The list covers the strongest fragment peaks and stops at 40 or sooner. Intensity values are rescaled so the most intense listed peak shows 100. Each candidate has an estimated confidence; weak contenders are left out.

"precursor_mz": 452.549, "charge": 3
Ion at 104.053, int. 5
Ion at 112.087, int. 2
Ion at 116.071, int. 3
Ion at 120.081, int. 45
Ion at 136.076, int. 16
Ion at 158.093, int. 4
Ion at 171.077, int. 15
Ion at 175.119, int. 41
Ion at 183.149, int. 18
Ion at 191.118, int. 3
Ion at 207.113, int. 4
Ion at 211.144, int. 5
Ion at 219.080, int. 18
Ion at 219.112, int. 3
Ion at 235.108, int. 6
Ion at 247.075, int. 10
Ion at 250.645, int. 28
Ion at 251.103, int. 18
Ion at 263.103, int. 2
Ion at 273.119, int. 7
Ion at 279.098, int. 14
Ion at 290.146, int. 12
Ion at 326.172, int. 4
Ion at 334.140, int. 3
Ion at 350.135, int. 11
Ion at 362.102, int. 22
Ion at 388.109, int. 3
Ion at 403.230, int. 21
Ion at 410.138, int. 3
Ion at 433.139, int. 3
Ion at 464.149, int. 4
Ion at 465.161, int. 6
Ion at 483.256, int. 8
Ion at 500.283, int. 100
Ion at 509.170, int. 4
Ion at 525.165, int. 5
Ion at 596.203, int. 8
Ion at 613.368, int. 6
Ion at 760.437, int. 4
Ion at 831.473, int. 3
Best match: DMDYAFLPIDR (confidence 99%)
Molecular formula: C61H90N14O19S; Calculated mass: 1354.6227 Da; Intensity explained: 91%; Cleavages seen: 9 of 10; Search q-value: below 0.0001; Residues the ladder does not order: D1-M2
Fragment matches:
104.053  immonium M
112.087  immonium R-NH3
120.081  immonium F
136.076  immonium Y
158.093  y1-NH3
175.119  y1
183.149  int. LP-CO
191.118  int. AF-CO
207.113  int. YA-CO
211.144  int. LP
219.080  a2
219.112  int. AF
235.108  int. YA
247.075  b2
250.645  y4^2
251.103  int. DY-CO
273.119  y2-NH3
279.098  int. DY
290.146  y2
326.172  int. PID
350.135  int. DYA
362.102  b3
403.230  y3
410.138  int. MDY
483.256  y4-NH3
500.283  y4
525.165  b4
596.203  b5
613.368  y5
760.437  y6
831.473  y7

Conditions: Enzyme: trypsin. MS/MS fragmentation: HCD.